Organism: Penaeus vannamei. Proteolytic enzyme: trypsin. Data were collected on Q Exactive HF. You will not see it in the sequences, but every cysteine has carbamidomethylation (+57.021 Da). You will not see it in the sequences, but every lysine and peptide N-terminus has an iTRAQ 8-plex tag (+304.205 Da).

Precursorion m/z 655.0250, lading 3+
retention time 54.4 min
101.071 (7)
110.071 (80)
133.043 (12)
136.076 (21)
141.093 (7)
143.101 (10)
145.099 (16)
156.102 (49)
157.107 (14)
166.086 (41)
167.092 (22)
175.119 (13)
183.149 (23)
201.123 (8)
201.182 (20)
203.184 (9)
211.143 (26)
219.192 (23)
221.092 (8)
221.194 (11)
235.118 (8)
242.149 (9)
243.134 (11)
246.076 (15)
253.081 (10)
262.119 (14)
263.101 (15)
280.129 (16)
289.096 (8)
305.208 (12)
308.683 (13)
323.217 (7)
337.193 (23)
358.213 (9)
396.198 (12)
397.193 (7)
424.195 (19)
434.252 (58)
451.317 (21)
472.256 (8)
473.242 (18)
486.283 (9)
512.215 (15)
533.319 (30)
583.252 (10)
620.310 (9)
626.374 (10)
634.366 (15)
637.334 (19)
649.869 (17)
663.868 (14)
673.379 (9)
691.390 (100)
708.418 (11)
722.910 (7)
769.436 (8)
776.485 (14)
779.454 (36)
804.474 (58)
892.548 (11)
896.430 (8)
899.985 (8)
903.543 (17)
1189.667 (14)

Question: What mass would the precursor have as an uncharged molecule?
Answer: 1962.053 Da; that is (m/z − 1.00728) times 3.

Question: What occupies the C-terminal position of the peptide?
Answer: It is phenylalanine (F).

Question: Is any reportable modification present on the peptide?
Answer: No, nothing to report.

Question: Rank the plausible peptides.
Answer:
#1 EVTGLVTQGHPLFNF [high]

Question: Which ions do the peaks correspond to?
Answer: y1 = 166.086 | y2 = 280.129 | y5 = 637.334 | b1 = 434.252 | b2 = 533.319 | b3 = 634.366 | b4 = 691.390 | b5 = 804.474 | b6 = 903.543 | b9 = 1189.667 | b10++ = 663.868 | y2-H2O = 262.119 | y2-NH3 = 263.101 | y5-NH3 = 620.310 | b4-H2O = 673.379 | internal PL-CO = 183.149 | internal VT = 201.123 | internal PL = 211.143 | internal HP = 235.118 | internal PLF = 358.213 | internal TQGH = 424.195 | internal PLFN = 472.256 | Q immonium = 101.071 | H immonium = 110.071

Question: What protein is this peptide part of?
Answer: Putative hemocytin (C7M84_019118, A0A3R7P7D5), residues 430 to 444.

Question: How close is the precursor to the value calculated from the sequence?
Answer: Calculated m/z 655.0245 implies an error of +0.7 ppm.

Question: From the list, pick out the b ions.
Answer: b1, b2, b3, b4, b5, b6, b9 and b10.